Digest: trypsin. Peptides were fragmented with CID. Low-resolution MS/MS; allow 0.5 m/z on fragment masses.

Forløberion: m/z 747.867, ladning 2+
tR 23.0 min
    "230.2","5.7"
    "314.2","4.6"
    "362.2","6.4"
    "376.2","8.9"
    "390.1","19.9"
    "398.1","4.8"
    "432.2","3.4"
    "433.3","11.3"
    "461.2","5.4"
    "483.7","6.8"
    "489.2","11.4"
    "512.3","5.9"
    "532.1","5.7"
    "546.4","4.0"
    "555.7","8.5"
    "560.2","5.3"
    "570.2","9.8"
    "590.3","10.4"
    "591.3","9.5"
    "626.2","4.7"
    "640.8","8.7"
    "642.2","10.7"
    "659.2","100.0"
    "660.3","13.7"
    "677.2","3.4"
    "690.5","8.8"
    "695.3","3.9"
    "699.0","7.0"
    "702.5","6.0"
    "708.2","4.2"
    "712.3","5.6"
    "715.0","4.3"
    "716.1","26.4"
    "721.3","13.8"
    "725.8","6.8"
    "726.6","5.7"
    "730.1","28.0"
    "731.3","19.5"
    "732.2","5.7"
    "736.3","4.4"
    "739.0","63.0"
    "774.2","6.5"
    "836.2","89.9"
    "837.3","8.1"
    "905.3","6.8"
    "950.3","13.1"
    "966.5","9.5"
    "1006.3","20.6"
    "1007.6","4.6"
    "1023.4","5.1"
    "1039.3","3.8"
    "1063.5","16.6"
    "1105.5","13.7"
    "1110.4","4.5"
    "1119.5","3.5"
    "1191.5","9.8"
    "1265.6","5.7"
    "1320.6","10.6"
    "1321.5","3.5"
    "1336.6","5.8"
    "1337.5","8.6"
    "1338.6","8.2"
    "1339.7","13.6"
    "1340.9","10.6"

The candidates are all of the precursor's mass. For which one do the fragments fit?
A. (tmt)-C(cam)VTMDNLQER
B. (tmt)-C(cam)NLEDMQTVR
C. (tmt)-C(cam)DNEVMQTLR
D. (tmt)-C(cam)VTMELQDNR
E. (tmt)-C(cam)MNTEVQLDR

A
b and y ions that find a matching peak: 15 for A, 3 for B, 3 for C, 10 for D and 4 for E.

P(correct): 99%
Interpreted peaks:
432.2,y3
659.2,y5
774.2,y6
905.3,y7
1006.3,y8
1105.5,y9
390.1,b1
489.2,b2
590.3,b3
721.3,b4
836.2,b5
950.3,b6
1063.5,b7
1191.5,b8
1320.6,b9
642.2,y5-NH3
362.2,a1
461.2,a2
739.0,prec-H2O(2+)
660.3,y5+i
837.3,b5+i
1321.5,b9+i